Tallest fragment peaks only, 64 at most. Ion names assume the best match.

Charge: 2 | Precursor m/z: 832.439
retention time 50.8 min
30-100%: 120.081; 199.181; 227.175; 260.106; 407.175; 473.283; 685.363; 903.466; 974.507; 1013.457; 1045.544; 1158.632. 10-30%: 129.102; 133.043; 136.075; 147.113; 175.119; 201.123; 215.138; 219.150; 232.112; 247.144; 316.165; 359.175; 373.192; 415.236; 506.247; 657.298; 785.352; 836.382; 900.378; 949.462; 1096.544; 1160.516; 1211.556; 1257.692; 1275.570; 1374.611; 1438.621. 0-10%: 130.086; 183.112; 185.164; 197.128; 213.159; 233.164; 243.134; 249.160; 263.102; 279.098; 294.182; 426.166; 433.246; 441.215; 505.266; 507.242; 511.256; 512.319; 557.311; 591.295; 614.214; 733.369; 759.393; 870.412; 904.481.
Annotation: 120.081 -> immonium F | 133.043 -> immonium C(cam) | 175.119 -> y1 | 185.164 -> internal VI-CO | 213.159 -> internal VI | 219.150 -> a2 | 232.112 -> internal VC(cam)-CO | 247.144 -> b2 | 260.106 -> internal VC(cam) | 316.165 -> internal AFP | 359.175 -> internal VC(cam)V | 373.192 -> internal C(cam)VI | 407.175 -> b3 | 473.283 -> y4 | 506.247 -> b4 | 685.363 -> y6 | 903.466 -> y8 | 974.507 -> y9 | 1045.544 -> y10 | 1158.632 -> y11 | 1257.692 -> y12
Candidates, best first:
1. FVC(cam)VIAAAFPDGQIR - 99%
Modifications: carbamidomethylation on C3
Formula: C76H118N20O20S
Monoisotopic mass: 1662.8552 Da
Intensity explained: 54%
From protein: dITP/XTP pyrophosphatase (rdgB, B0MID5)
Taxon: Anaerostipes caccae
Precursor neutral mass: 1662.863 Da
Residues the ladder does not order: F1-V2, A8-F9, P10-D11, G12-I14

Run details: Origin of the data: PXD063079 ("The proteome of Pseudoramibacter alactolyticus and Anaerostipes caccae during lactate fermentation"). Organisms in this study: Anaerostipes caccae and Pseudoramibacter alactolyticus. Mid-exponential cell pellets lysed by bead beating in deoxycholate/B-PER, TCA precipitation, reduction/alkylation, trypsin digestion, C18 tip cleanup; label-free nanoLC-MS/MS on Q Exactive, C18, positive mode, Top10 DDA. The sample: material: cells; time: mid-exponential phase. Peptides were produced with trypsin as the protease. Fragment spectra were generated by HCD and measured on Q Exactive.